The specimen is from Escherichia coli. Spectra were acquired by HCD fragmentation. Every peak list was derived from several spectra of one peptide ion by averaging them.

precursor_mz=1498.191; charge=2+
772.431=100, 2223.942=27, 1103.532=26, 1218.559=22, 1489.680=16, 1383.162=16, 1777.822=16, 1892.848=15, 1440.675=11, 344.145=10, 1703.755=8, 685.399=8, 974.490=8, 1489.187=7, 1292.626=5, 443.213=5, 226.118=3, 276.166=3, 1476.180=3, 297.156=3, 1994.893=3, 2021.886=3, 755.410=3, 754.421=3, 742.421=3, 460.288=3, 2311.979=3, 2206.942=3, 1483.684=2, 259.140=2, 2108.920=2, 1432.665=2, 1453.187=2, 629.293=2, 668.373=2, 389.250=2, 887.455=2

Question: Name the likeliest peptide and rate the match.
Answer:
* DDIVWTYSGVRPLC(+57.02)DDESDSPQAITR (very high, 99%)

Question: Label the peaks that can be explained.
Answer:
276.166 → y2 +TR
389.250 → y3 +I
460.288 → y4 +A
685.399 → y6 +PQ
772.431 → y7 +S
887.455 → y8 +D
974.490 → y9 +S
1103.532 → y10 +E
1218.559 → y11 +D
1703.755 → y15
1383.162 → y24^2
1440.675 → y25^2 +D
344.145 → b3 +DDI
443.213 → b4 +V
629.293 → b5 +W
1292.626 → b11
1777.822 → b15
1892.848 → b16 +D
2021.886 → b17 +E
2108.920 → b18 +S
2223.942 → b19 +D
259.140 → y2-17
668.373 → y6-17
754.421 → y7-18
755.410 → y7-17
1489.187 → parent-18^2
1489.680 → parent-17^2
226.118 → int(PQ)
297.156 → int(PQA)

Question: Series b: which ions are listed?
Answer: b3, b4, b5, b11, b15, b16, b17, b18 and b19.

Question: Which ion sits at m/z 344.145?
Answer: That peak, m/z 344.145, is b3: the first 3 residues (DDI), charge 1+.

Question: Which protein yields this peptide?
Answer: Aerobic glycerol-3-phosphate dehydrogenase (glpD, P13035), residues 307 to 332.

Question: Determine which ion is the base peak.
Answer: m/z 772.431, ion y7, the last 7 residues (SPQAITR), charge 1+.